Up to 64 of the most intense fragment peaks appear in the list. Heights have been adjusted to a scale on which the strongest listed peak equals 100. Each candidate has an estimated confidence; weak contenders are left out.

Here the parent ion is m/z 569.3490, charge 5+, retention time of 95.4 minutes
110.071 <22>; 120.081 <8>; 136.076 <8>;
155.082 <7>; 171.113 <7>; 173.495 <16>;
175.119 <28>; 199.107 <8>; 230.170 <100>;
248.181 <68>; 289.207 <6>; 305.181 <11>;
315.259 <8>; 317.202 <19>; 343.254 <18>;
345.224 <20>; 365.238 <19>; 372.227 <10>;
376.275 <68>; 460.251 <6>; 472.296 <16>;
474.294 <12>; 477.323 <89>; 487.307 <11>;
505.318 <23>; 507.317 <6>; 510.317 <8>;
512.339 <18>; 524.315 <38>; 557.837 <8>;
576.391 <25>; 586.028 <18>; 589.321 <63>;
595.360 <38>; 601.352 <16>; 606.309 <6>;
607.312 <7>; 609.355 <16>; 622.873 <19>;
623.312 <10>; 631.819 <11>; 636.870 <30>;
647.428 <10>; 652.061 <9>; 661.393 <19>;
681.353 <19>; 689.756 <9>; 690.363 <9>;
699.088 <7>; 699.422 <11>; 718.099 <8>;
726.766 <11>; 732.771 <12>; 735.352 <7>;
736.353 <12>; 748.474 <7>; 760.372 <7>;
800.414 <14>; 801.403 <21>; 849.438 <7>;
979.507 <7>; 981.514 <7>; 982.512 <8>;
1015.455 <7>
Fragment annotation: imm. F 120.081; intact tag 230.170; a1 289.207; b1 317.202; y1 376.275; y2 477.323; internal K(tmt)PG 512.339; b5 2+ 524.315; y3 576.391; b11 3+ 595.360; b7 2+ 601.352; b8 2+ 636.870; y4 647.428; b13 3+ 661.393; b4 690.363; b14 3+ 699.088; b14 3+ M+1 699.422; b15 3+ 732.771; y5 748.474
Sequence: (tmt)-SPFEK(tmt)PGAPGK(tmt)PTITAVTK(tmt)
Reliability: secure
Modified residues: a TMT 6/10/11-plex tag on the N-terminus, a TMT 6/10/11-plex tag on K5, a TMT 6/10/11-plex tag on K11 and a TMT 6/10/11-plex tag on K19; Calculated mass: 2841.7139 Da; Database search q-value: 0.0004; Precursor neutral mass: 2841.709 Da

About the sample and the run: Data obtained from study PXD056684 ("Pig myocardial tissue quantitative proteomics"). The biological source of the sample is Sus scrofa domesticus. Conditions of this sample: strain: Large White; material: myocardial tissue. Digestion was done with trypsin. Instrument: Orbitrap Fusion, HCD.